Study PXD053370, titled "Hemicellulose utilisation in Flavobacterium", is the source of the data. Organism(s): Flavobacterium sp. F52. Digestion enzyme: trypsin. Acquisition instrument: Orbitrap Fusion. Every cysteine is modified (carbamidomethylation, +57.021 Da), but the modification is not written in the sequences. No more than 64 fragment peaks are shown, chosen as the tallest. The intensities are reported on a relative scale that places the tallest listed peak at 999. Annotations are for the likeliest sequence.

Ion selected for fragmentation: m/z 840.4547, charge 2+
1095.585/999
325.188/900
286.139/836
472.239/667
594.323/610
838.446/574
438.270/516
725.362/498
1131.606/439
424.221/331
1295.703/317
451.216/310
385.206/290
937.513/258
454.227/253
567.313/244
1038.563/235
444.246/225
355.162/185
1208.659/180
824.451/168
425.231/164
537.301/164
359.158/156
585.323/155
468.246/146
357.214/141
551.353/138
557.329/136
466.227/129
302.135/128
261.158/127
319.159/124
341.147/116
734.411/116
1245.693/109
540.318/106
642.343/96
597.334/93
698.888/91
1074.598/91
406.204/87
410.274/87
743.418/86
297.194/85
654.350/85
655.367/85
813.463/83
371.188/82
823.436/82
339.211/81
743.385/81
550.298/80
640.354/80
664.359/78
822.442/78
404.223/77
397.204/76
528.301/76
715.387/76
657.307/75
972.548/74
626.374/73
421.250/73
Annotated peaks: 261.158 -> y2, 424.221 -> y3, 537.301 -> y4, 594.323 -> y5, 725.362 -> y6, 838.446 -> y7, 937.513 -> y8, 1038.563 -> y9, 1095.585 -> y10, 1208.659 -> y11, 1295.703 -> y12, 286.139 -> b3, 385.206 -> b4, 472.239 -> b5, 585.323 -> b6, 642.343 -> b7, 743.385 -> b8, 406.204 -> y3-H2O, 454.227 -> b5-H2O, 567.313 -> b6-H2O, 824.451 -> b9-H2O, 357.214 -> a4, 444.246 -> a5, 557.329 -> a6, 302.135 -> int. DVS
Best hit: GIDVSIGTVLMGLYNK, probability 99%
Modifications: none | Calculated monoisotopic mass: 1678.8964 Da | Precursor error: -0.9 ppm | Intensity explained: 58% | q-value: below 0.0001 | Observed mass: 1678.895 Da | Residues whose order the peaks leave open: G1-D3, N15-K16